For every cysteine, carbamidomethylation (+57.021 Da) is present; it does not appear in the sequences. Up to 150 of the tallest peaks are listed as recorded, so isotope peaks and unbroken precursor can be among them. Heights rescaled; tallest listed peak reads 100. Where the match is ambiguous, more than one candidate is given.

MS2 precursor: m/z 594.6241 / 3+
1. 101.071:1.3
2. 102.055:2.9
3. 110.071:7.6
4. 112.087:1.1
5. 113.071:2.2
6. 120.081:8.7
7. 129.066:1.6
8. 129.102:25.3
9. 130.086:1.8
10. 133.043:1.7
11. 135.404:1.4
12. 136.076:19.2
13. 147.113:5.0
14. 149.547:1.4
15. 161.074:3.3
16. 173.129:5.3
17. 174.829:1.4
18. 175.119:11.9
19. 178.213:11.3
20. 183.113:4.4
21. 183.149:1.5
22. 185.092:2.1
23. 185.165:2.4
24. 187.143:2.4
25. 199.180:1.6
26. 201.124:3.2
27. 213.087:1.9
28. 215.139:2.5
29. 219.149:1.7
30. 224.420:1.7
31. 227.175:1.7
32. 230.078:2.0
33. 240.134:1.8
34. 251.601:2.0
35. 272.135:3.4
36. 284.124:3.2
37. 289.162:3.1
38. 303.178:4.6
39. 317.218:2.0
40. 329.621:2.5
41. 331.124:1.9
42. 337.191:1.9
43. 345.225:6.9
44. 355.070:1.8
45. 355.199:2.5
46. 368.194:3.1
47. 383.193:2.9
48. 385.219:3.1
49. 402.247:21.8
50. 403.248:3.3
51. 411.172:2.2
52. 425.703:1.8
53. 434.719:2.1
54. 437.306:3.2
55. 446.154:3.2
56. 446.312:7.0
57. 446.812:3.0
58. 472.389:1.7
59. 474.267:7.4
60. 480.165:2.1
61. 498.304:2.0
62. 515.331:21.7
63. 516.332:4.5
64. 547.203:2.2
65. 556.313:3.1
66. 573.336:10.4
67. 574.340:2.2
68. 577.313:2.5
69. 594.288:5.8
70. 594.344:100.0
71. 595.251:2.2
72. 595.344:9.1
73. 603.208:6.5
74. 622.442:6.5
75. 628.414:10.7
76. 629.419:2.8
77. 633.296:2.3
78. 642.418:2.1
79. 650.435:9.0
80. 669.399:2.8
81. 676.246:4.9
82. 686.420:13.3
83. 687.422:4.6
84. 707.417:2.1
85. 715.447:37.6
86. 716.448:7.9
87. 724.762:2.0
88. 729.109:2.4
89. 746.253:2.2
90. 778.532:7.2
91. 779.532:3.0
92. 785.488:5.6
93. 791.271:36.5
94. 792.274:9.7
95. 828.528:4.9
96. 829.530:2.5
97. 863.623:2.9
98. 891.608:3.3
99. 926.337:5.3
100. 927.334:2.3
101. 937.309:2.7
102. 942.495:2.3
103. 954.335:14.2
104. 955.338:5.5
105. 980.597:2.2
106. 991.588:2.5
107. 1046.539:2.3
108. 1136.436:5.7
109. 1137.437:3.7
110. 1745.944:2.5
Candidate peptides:
* DQW(+15.99)AIES(+79.97)LDLIINR 99%
Elemental formula: C75H121N20O28P | Theoretical neutral mass: 1780.8397 Da | Mass error: +6.0 ppm | Share of listed intensity explained: 17% | Observed mass: 1780.850 Da
Annotated peaks: 175.119 [y1], 289.162 [y2], 402.247 [y3], 515.331 [y4], 628.414 [y5], 926.337 [b7], 272.135 [y2-17], 385.219 [y3-17], 498.304 [y4-17], 1136.436 [b9-18], 101.071 [imm Q], 102.055 [imm E], 112.087 [imm R-17], 403.248 [y3 M+1], 516.332 [y4 M+1], 629.419 [y5 M+1], 927.334 [b7 M+1], 1137.437 [b9-18 M+1]

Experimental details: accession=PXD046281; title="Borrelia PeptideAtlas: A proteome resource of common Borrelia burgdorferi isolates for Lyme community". Organism: Borreliella burgdorferi. Conditions of this sample: run type: fraction series; strain: B31-5A4; extract: total proteome, high pH reversed-phase fractionation; fraction: fraction 6.